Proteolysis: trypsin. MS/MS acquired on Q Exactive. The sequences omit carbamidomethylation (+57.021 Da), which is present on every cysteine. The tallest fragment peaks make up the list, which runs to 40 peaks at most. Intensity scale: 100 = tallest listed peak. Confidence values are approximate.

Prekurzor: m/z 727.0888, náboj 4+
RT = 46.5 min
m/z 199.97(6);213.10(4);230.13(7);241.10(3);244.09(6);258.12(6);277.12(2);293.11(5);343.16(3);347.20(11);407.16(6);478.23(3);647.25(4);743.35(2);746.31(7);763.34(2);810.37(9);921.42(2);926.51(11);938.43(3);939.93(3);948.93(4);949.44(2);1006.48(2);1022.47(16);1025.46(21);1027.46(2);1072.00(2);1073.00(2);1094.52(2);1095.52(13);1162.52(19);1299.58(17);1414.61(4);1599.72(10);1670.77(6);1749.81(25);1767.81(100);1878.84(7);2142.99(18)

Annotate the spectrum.
| m/z | ion |
|---|---|
| 347.20 | y3 +TAR |
| 810.37 | y8 |
| 938.43 | y9 +Q |
| 1025.46 | y10 +S |
| 1162.52 | y11 +H |
| 1299.58 | y12 +H |
| 1414.61 | y13 +D |
| 1599.72 | y15 +GK |
| 1670.77 | y16 +A |
| 1767.81 | y17 +P |
| 948.93 | y18^2 +E |
| 1022.47 | y19^2 +F |
| 2142.99 | y20 +V |
| 1072.00 | y20^2 |
| 258.12 | b2 +WA |
| 763.34 | b6 |
| 1749.81 | y17-H2O |
| 1878.84 | y18-H2O |
| 939.93 | y18-H2O^2 |
| 647.25 | b5-NH3 |
| 746.31 | b6-NH3 |
| 230.13 | a2 |
| 244.09 | internal EN |
| 277.12 | internal FE |
| 293.11 | internal YE |
| 343.16 | internal ENV |
| 407.16 | internal YEN |

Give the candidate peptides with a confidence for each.
1) WAYENVVFEPAGKDHHSQGGSFDTAR (99%)

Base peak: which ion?
Assignment for m/z 1767.81: y17, i.e. the last 17 residues (PAGKDHHSQGGSFDTAR), charge 1+.